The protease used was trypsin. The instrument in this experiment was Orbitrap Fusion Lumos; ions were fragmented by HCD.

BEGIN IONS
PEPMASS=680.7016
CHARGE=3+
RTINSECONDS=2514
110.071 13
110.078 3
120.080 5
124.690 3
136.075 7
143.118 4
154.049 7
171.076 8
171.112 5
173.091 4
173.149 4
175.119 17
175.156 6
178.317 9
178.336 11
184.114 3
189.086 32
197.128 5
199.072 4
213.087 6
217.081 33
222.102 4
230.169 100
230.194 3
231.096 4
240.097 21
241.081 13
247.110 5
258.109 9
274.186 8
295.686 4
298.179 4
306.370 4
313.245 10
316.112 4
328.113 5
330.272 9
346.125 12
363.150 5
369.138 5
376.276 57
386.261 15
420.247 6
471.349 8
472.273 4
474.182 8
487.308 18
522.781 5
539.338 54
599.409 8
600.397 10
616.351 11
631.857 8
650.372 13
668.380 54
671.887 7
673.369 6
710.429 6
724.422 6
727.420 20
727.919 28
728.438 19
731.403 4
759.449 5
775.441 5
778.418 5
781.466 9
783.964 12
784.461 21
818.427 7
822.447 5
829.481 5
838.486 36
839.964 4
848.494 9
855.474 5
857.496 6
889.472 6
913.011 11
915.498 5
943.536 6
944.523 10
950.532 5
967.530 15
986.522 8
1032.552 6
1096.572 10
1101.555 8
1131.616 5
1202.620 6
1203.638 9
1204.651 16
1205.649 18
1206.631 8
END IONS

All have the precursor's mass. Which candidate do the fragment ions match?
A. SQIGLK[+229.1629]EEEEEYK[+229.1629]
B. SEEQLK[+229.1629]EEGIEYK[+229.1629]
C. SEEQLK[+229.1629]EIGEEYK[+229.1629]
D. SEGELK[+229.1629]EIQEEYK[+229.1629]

B (SEEQLK[+229.1629]EEGIEYK[+229.1629]). Matching b and y ions: 4 for A, 14 for B, 11 for C and 4 for D.

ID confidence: 99%
Assignments:
y1: 376.28
y2: 539.34
y3: 668.38
y4: 781.47
y5: 838.49
y6: 967.53
y7: 1096.57
y8++: 727.42
y9++: 783.96
b2: 217.08
b3: 346.13
b4: 474.18
b6: 944.52
b8: 1202.62
y3-H2O: 650.37
y9-NH3++: 775.44
b2-H2O: 199.07
b3-H2O: 328.11
a2: 189.09
internal EEG: 316.11
internal QLK[+229.1629]: 599.41
internal K[+229.1629]EE: 616.35
internal K[+229.1629]EEG: 673.37
Y immonium: 136.08
cleaved tag: 230.17
y8++ iso1: 727.92
y9++ iso1: 784.46